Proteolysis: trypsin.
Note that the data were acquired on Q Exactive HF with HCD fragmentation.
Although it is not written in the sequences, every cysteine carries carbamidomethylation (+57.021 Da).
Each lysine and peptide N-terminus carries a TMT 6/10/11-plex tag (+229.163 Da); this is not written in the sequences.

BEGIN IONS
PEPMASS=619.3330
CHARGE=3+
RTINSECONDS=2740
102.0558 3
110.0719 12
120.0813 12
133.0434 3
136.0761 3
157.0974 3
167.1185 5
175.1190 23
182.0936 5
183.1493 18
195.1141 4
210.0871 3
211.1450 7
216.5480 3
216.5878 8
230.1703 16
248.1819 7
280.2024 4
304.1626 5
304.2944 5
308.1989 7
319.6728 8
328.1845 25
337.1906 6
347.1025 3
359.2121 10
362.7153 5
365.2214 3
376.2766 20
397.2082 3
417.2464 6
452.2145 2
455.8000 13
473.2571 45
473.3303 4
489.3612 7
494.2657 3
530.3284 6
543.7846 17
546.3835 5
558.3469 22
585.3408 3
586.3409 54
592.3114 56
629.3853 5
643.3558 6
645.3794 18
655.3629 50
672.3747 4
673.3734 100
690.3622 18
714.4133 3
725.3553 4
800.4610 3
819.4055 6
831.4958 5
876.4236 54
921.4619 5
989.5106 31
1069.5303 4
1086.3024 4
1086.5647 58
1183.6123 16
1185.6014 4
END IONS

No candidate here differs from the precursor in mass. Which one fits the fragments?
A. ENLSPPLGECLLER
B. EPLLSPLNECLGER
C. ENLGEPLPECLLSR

(A)

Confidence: 99%
Peak assignments:
175.1190 → y1
304.1626 → y2
417.2464 → y3
530.3284 → y4
690.3622 → y5
819.4055 → y6
876.4236 → y7
989.5106 → y8
1086.5647 → y9
543.7846 → y9^2
1183.6123 → y10
592.3114 → y10^2
359.2121 → b1
473.2571 → b2
586.3409 → b3
673.3734 → b4
1069.5303 → y9-NH3
655.3629 → b4-H2O
558.3469 → a3
645.3794 → a4
167.1185 → internal PP-CO
183.1493 → internal PL-CO
195.1141 → internal PP
211.1450 → internal PL
308.1989 → internal PPL
347.1025 → internal GEC
365.2214 → internal PPLG
397.2082 → internal PLGE
494.2657 → internal PPLGE
102.0558 → imm E
133.0434 → imm C(cam)
230.1703 → tag ion